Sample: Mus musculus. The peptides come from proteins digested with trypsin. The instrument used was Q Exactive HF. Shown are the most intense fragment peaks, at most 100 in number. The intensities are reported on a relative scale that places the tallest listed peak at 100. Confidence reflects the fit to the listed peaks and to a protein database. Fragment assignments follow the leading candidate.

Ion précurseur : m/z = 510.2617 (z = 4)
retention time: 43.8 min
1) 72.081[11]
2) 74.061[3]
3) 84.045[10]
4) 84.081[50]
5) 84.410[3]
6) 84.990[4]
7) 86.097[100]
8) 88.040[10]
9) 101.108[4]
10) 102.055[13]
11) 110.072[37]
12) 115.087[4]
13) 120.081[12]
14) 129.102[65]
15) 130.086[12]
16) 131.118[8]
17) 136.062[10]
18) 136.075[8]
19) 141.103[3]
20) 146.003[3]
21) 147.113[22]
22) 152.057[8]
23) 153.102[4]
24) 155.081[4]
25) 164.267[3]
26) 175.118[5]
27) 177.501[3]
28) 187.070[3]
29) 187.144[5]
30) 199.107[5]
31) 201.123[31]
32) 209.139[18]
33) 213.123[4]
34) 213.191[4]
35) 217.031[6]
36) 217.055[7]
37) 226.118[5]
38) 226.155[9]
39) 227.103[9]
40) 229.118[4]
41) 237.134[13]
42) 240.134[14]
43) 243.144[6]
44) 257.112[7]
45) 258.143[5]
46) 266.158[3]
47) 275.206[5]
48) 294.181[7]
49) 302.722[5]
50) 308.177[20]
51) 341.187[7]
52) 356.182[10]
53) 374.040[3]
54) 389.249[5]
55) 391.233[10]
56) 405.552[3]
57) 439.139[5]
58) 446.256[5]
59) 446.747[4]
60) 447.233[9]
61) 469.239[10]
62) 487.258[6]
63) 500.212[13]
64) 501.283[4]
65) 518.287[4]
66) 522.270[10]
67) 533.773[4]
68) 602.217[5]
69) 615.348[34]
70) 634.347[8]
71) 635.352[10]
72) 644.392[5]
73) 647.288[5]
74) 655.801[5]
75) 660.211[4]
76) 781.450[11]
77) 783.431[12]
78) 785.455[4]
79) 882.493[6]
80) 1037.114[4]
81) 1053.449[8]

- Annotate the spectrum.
  74.06 y1++, 84.05 imm. E-H2O, 84.08 imm. K-NH3, 86.10 imm. L/I, 88.04 imm. D, 101.11 a1+, 102.06 imm. E, 129.10 y1-H2O+, 130.09 y1-NH3+, 147.11 y1+, 237.13 b6+++, 240.13 b2-H2O+, 258.14 b2+, 275.21 y2+, 308.18 y5++, 356.18 b9+++, 389.25 y3+, 469.24 b8++, 501.28 y4-NH3+, 518.29 y4+, 533.77 b9++, 602.22 internal PMEED, 615.35 y5+, 647.29 b11-NH3++, 655.80 b11++

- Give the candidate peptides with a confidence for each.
  KEPKPEPMEEDLPENKK
ID confidence: confident, 99%

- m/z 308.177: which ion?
  m/z 308.177 is assigned as y5++, that is, the last 5 residues (PENKK), charge 2+.

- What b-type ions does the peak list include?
  b2, b6, b8, b9 and b11.